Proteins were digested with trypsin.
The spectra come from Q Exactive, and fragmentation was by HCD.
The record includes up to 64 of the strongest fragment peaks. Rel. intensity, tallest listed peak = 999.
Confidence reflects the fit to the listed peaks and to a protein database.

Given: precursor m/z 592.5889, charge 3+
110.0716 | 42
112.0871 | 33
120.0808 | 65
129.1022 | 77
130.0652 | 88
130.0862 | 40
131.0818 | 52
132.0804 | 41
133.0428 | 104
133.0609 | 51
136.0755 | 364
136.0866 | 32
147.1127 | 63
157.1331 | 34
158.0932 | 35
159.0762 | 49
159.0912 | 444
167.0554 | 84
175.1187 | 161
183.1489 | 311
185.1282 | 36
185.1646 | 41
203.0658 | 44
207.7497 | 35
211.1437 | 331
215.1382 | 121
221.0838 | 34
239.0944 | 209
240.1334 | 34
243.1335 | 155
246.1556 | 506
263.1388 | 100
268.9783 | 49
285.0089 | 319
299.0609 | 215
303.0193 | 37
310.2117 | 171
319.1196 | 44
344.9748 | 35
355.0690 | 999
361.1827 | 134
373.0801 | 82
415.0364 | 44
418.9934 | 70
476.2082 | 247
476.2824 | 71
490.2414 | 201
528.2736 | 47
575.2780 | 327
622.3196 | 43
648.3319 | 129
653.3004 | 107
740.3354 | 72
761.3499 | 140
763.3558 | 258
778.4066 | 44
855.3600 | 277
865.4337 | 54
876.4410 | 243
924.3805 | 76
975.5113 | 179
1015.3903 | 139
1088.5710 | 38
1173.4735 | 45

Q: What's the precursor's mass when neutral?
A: Taking the proton mass 1.00728 off the m/z and then multiplying by 3 gives 1774.745 Da.

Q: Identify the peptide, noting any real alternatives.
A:
#1 RGFEYSDC(cam)WVDDAR | 99%

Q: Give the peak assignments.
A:
mz,ion
246.1556,y2
159.0912,imm. W
136.0755,imm. Y
575.2780,y5
855.3600,b7
476.2082,y4
490.2414,b4
175.1187,y1
761.3499,y6
1015.3903,b8
361.1827,y3
653.3004,b5
133.0428,imm. C(cam)
740.3354,b6
120.0808,imm. F
158.0932,y1-NH3
112.0871,imm. R-NH3

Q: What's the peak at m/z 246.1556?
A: The peak at m/z 246.1556 is y2: the last 2 residues (AR), charge 1+.

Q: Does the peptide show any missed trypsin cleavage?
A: It contains 1, located after R1.

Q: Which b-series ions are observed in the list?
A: b4, b5, b6, b7 and b8.